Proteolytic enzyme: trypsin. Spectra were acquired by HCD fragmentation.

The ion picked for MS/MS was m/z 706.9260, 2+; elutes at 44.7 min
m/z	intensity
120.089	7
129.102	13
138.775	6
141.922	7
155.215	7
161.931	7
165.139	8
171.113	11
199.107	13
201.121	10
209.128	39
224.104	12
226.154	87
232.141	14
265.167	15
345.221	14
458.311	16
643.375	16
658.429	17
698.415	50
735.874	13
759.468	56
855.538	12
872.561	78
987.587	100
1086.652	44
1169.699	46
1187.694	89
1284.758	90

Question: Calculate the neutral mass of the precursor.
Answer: 1411.837 Da, i.e. (m/z − 1.00728) × 2.

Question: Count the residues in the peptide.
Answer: 13 amino acid residues.

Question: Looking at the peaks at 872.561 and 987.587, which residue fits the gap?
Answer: Subtraction gives 115.026, which matches the residue mass of asparagine (N) with deamidation (115.027).

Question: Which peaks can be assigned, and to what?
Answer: {"y2": 232.141, "y3": 345.221, "y4": 458.311, "y6": 658.429, "y7": 759.468, "y8": 872.561, "y9": 987.587, "y10": 1086.652, "y11": 1187.694, "y12": 1284.758, "b2": 226.154, "y8-NH3": 855.538, "y11-H2O": 1169.699, "b2-NH3": 209.128, "p-NH3++": 698.415, "internal IG": 171.113, "internal PT": 199.107}

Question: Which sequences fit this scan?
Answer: KPTVN[Deamidated]LTTVLIGR
Certainty: 99%

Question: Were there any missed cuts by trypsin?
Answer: The peptide contains none.

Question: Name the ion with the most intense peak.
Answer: The peak at m/z 987.587 comes from y9, that is, the last 9 residues (NLTTVLIGR), charge 1+.

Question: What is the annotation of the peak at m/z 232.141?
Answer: The identity of the m/z 232.141 peak is y2: the last 2 residues (GR), charge 1+.